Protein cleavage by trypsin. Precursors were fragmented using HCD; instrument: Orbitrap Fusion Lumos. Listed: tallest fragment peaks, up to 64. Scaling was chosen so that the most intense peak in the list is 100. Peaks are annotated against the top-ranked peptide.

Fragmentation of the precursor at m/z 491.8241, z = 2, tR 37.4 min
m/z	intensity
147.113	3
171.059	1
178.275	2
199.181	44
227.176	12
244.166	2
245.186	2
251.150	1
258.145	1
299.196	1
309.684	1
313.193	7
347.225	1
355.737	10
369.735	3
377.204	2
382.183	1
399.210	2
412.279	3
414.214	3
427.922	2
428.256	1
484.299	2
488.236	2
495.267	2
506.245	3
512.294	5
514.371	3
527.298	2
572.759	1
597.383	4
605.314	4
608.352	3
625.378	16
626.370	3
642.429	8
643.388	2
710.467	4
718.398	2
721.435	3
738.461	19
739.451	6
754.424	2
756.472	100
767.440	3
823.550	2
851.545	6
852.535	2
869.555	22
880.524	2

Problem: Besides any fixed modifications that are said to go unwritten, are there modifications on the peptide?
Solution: No, nothing to report.

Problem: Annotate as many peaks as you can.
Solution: 245.186 is y(2) +IL; 514.371 is y(4) +RL; 642.429 is y(5) +Q; 756.472 is y(6) +N; 869.555 is y(7) +I; 227.176 is b(2) +II; 625.378 is b(5) +NQR; 313.193 is b(5)++; 738.461 is b(6) +L; 369.735 is b(6)++; 851.545 is b(7) +I; 739.451 is y(6)-NH3; 852.535 is y(7)-NH3; 608.352 is b(5)-NH3; 721.435 is b(6)-NH3; 199.181 is a(2); 597.383 is a(5); 710.467 is a(6); 823.550 is a(7); 399.210 is NQR internal; 512.294 is INQR internal

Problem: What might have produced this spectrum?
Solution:
  IINQRLIL (prob. 99%)

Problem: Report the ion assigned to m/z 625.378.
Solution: m/z 625.378 is due to b(5), that is, the first 5 residues (IINQR), charge 1+.

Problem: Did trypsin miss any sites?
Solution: Yes; the enzyme missed 1, after R5.

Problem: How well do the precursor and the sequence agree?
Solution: The error is +0.1 ppm relative to the theoretical m/z of 491.8240.

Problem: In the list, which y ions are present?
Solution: y2, y4, y5, y6 and y7.